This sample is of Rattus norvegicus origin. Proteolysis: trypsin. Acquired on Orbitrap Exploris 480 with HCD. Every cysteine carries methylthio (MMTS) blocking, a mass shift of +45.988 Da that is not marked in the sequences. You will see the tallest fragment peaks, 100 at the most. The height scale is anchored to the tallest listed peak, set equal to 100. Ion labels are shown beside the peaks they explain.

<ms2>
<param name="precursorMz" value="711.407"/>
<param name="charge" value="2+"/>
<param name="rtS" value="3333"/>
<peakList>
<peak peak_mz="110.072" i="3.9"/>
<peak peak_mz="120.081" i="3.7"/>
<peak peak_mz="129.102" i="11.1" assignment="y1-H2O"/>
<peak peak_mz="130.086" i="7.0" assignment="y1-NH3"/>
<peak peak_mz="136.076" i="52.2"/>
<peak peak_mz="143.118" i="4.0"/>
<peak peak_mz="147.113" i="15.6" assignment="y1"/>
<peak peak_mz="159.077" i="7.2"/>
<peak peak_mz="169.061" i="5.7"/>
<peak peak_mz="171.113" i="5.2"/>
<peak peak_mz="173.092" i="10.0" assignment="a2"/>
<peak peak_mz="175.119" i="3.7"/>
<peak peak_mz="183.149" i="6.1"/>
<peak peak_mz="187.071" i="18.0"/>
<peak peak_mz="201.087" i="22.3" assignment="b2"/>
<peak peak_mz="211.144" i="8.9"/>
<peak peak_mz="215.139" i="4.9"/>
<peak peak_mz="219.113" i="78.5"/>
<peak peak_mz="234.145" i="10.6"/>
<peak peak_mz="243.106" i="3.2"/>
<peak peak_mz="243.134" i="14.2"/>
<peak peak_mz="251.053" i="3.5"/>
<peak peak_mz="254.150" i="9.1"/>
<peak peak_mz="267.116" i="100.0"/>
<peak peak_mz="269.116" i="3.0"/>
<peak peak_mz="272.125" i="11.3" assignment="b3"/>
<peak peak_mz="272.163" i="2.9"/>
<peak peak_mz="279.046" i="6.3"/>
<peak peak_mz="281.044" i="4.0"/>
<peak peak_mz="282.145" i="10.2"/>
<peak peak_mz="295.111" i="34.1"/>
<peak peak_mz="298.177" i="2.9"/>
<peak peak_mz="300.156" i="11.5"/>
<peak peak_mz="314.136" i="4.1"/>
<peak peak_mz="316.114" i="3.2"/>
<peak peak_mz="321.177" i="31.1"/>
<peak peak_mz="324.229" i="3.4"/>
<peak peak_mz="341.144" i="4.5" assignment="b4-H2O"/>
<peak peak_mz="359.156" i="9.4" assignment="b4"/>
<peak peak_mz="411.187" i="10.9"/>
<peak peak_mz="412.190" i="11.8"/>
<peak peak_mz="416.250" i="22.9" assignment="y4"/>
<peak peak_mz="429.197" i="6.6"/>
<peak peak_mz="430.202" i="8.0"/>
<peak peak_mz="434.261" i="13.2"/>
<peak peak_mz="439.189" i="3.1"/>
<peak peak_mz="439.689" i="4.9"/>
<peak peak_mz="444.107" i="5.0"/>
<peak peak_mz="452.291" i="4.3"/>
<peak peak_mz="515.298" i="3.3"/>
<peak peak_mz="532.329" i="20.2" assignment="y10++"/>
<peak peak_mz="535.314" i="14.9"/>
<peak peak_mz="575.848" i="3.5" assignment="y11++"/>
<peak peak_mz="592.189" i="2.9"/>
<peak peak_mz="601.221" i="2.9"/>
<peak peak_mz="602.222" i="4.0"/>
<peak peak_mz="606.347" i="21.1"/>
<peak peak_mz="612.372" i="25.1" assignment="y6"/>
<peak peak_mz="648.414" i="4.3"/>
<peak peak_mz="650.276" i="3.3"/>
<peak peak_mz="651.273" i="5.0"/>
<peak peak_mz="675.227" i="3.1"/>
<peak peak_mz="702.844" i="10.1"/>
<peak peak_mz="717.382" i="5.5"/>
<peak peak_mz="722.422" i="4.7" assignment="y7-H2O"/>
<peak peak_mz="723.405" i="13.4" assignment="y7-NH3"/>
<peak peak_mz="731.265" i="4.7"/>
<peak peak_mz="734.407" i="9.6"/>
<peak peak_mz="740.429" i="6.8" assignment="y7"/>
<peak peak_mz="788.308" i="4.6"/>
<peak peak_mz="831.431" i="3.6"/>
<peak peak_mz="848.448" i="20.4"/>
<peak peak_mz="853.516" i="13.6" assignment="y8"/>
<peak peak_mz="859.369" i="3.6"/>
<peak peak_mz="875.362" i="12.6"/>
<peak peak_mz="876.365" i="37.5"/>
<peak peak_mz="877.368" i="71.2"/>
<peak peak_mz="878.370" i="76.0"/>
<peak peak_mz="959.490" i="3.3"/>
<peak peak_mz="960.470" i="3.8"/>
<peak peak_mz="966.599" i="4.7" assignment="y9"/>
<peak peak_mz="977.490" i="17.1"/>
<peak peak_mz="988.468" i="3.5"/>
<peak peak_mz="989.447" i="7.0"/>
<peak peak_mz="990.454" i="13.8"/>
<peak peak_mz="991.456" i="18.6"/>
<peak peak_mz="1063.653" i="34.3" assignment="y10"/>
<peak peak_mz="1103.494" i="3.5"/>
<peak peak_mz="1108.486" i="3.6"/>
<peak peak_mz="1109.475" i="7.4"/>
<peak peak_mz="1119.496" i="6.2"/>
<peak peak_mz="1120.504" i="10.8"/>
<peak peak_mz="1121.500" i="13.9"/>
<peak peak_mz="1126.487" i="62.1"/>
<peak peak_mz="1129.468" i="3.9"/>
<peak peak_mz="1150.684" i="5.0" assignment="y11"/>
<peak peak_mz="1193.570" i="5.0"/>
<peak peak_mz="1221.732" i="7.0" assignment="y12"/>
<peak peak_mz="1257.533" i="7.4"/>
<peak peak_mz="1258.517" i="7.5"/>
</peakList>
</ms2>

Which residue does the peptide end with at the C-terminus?
K, that is, lysine.

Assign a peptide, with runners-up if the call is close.
AEASPIIQPVPATK
Match probability: 99%
Other contenders: none
Likely co-fragmented peptide: YMCENQATISSK [z=2] - y2 234.145, b2 295.111, y3 321.177, y4 434.261, b3 444.107, y6 606.347, y7 734.407, y8 848.448, y9 977.490, y10 1126.487, y11 1257.533